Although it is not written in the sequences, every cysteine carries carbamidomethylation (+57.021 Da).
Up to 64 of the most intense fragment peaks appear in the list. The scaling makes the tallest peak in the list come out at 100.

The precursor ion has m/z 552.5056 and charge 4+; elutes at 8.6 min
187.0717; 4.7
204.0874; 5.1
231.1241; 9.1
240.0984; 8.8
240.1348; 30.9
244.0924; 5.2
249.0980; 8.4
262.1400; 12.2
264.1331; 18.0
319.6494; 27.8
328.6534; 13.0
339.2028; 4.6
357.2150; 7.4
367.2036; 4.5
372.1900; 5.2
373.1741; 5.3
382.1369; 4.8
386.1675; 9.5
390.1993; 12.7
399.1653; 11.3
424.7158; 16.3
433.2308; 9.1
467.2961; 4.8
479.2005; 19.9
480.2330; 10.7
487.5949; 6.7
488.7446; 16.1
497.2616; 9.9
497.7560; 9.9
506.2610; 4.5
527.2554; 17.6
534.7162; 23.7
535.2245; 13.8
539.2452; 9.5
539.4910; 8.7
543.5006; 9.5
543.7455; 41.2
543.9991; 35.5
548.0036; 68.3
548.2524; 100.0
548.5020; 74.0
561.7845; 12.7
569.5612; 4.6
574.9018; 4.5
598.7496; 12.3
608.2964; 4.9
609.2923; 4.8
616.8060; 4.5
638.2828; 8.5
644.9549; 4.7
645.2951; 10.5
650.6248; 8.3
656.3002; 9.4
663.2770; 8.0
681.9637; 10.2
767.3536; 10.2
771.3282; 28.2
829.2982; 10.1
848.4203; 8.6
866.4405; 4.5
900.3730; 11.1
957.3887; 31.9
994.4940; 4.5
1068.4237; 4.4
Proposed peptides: {"EKVKHEDQQQGEDEHQDK": "high, 99%"}
Chemical formula: C89H139N29O37
Monoisotopic mass: 2205.9887 Da
Error: +2.1 ppm
Matched intensity: 72%
Cleavages seen: 13 of 17
Species: Homo sapiens
Measured neutral mass: 2205.993 Da
Explained peaks: 262.14 [y2+], 390.20 [y3+], 527.26 [y4+], 264.13 [y4++], 656.30 [y5+], 328.65 [y5++], 771.33 [y6+], 386.17 [y6++], 900.37 [y7+], 957.39 [y8+], 479.20 [y8++], 574.90 [y14+++], 650.62 [y16+++], 357.22 [b3+], 866.44 [b7+], 994.49 [b8+], 497.76 [b8++], 561.78 [b9++], 372.19 [y3-H2O+], 373.17 [y3-NH3+], 638.28 [y5-H2O+], 319.65 [y5-H2O++], 1068.42 [y9-NH3+], 534.72 [y9-NH3++], 598.75 [y10-NH3++], 240.13 [b2-H2O+], 339.20 [b3-H2O+], 467.30 [b4-H2O+], 367.20 [b6-H2O++], 848.42 [b7-H2O+], 424.72 [b7-H2O++], 488.74 [b8-H2O++], 616.81 [b10-H2O++], 767.35 [b13-H2O++], 548.00 [p-H2O++++], 548.25 [p-NH3++++], 187.07 [int(GE)], 244.09 [int(DQ)], 382.14 [int(HED)], 548.50 [p-NH3++++ iso1]

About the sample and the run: The specimen is from Homo sapiens. The study asks whether peptides from dietary cow's milk proteins pass into human breast milk. Breast milk from mothers drinking a cup of bovine milk daily was compared, in blinded assays, with milk from mothers on a strict dairy-free diet, using LC-MS/MS peptide identification alongside Western blot and ELISA. Breast milk peptide extracts analysed by HPLC-high resolution MS/MS on a Q Exactive instrument; peptides matched to bovine milk proteins. Sample details: material: breast milk. Fragmentation mode: HCD.